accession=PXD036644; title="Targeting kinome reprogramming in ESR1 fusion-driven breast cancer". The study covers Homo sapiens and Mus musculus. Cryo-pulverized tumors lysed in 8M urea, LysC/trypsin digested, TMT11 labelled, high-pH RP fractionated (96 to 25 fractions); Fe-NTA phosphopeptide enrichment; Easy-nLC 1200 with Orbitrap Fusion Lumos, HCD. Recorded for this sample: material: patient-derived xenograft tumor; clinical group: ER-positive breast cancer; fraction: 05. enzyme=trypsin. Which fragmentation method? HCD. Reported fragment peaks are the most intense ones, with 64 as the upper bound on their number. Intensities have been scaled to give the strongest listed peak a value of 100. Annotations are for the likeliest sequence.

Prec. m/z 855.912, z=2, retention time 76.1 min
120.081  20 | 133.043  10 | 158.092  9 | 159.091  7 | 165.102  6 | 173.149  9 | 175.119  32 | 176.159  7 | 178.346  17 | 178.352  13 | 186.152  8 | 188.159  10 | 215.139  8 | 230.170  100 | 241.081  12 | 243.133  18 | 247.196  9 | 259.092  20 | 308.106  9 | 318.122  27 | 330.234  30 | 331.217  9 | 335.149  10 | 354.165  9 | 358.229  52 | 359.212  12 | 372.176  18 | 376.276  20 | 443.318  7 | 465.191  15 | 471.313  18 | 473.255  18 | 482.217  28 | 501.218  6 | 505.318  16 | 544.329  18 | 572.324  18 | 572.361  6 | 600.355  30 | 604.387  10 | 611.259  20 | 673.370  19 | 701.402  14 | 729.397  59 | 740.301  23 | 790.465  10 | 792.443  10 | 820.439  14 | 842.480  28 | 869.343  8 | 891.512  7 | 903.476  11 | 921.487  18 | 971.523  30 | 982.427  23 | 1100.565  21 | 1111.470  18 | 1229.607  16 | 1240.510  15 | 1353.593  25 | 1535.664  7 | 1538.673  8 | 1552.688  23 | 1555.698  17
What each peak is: 175.119 y_1+ +R; 335.149 y_2+ +C[+57.0215]; 482.217 y_3+ +F; 611.259 y_4+ +E; 740.301 y_5+ +E; 869.343 y_6+ +E; 982.427 y_7+ +L; 1111.470 y_8+ +E; 1240.510 y_9+ +E; 1353.593 y_10+ +L; 358.229 b_1+ +[+229.1629]-Q; 471.313 b_2+ +L; 600.355 b_3+ +E; 729.397 b_4+ +E; 842.480 b_5+ +L; 971.523 b_6+ +E; 1100.565 b_7+ +E; 1229.607 b_8+ +E; 158.092 y_1-NH3+; 318.122 y_2-NH3+; 465.191 y_3-NH3+; 330.234 a_1+; 443.318 a_2+; 572.361 a_3+; 701.402 a_4+; 215.139 int LE-CO; 241.081 int EE-H2O; 243.133 int LE; 259.092 int EE; 308.106 int FC[+57.0215]; 354.165 int LEE-H2O; 372.176 int LEE; 501.218 int EELE; 120.081 imm F; 133.043 imm C(cam); 230.170 intact tag
What it could be: {"[+229.1629]-QLEELEEEFC[+57.0215]R": "99%"}
PTMs: a TMT 6/10/11-plex tag on the N-terminus and carbamidomethylation on C10 | Calculated monoisotopic mass: 1709.8133 Da | Cleavages seen: 10 of 10 | Precursor neutral mass: 1709.809 Da | Stretches of unproven order: none
Looks chimeric with: [+229.1629]-EGGVTFTWVEK[+229.1629]/2 at m/z 855.97, with 376.276 y_1+; 473.255 b_3+; 505.318 y_2+; 572.324 b_4+; 604.387 y_3+; 673.370 b_5+; 790.465 y_4+; 820.439 b_6+; 891.512 y_5+; 921.487 b_7+